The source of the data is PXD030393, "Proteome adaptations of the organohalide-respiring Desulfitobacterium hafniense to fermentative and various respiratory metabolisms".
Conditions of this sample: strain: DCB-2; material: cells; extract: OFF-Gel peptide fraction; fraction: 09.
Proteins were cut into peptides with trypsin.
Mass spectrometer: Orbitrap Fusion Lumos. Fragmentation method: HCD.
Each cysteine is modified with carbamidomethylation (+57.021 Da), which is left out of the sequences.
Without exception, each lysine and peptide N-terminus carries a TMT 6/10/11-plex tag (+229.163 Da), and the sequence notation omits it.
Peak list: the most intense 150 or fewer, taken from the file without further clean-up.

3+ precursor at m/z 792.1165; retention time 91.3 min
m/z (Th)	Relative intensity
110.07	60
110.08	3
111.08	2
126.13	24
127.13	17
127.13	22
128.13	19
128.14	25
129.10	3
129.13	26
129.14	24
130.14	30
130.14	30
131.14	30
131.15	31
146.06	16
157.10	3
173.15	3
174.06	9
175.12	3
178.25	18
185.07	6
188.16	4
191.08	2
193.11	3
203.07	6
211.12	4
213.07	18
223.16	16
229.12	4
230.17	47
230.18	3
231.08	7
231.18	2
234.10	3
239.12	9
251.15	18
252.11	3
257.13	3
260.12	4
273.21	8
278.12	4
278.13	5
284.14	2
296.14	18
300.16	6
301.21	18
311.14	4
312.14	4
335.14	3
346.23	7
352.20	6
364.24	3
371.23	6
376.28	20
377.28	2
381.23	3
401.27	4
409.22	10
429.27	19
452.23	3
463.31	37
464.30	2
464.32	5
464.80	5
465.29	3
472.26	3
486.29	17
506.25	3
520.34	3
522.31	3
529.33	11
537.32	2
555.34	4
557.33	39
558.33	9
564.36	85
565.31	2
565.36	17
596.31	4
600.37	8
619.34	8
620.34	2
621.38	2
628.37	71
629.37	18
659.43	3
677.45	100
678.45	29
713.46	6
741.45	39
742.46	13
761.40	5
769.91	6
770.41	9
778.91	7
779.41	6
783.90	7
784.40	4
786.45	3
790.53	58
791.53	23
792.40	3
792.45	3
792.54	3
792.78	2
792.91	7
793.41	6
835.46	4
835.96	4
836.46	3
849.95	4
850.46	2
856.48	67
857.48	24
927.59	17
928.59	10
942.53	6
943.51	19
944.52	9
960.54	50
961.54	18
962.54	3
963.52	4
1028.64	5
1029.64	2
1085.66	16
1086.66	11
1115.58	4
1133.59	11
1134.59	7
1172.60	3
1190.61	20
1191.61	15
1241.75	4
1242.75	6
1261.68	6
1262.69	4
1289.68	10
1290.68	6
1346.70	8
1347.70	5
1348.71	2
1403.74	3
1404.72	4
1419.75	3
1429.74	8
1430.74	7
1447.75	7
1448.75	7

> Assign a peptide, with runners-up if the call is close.
AQGAAIDSW[+3.9949]GVGTHLITSK
How sure: 90%

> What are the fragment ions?
376.28: y1, 463.31: y2, 564.36: y3, 677.45: y4, 927.59: y6, 464.30: y6++, 1028.64: y7, 1085.66: y8, 1241.75: y10, 621.38: y10++, 301.21: b1, 429.27: b2, 486.29: b3, 557.33: b4, 628.37: b5, 741.45: b6, 856.48: b7, 943.51: b8, 1133.59: b9, 1190.61: b10, 1289.68: b11, 1346.70: b12, 1447.75: b13, 223.16: y2-H2O++, 659.43: y4-H2O, 1115.58: b9-H2O, 1172.60: b10-H2O, 1429.74: b13-H2O, 783.90: b14-H2O++, 273.21: a1, 401.27: a2, 529.33: a4, 600.37: a5, 713.46: a6, 1261.68: a11, 1419.75: a13, 786.45: precursor-NH3+++, 129.10: internal-GV-CO, 157.10: internal-GV, 203.07: internal-DS, 211.12: internal-TH-CO, 229.12: internal-ID, 239.12: internal-TH, 251.15: internal-HL, 257.13: internal-QGA, 278.12: internal-SW[+3.9949], 278.13: internal-GTH-H2O, 296.14: internal-GTH, 300.16: internal-AID, 335.14: internal-SW[+3.9949]G, 352.20: internal-THL, 364.24: internal-HLI, 409.22: internal-GTHL, 465.29: internal-THLI, 110.07: immonium H, 230.17: intact tag, 126.13: reporter ion, 127.13: reporter ion, 127.13: reporter ion, 128.13: reporter ion, 128.14: reporter ion, 129.13: reporter ion, 129.14: reporter ion, 130.14: reporter ion, 130.14: reporter ion, 131.14: reporter ion, 131.15: reporter ion, 111.08: immonium H 13C, 231.18: intact tag 13C, 377.28: y1 13C, 464.32: y2 13C, 558.33: b4 13C, 565.36: y3 13C, 629.37: b5 13C, 678.45: y4 13C, 742.46: b6 13C, 784.40: b14-H2O++ 13C, 857.48: b7 13C, 928.59: y6 13C, 944.52: b8 13C, 1029.64: y7 13C, 1086.66: y8 13C, 1134.59: b9 13C, 1191.61: b10 13C, 1242.75: y10 13C, 1262.69: a11 13C, 1290.68: b11 13C, 1347.70: b12 13C, 1348.71: b12 13C2, 1430.74: b13-H2O 13C, 1448.75: b13 13C

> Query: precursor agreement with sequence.
Calculated m/z: 792.1092; error: +9.2 ppm.

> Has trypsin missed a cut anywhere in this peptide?
There are none.

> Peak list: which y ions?
y1, y2, y3, y4, y6, y7, y8 and y10.

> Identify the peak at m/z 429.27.
It is b2 at m/z 429.27: the first 2 residues (AQ), charge 1+.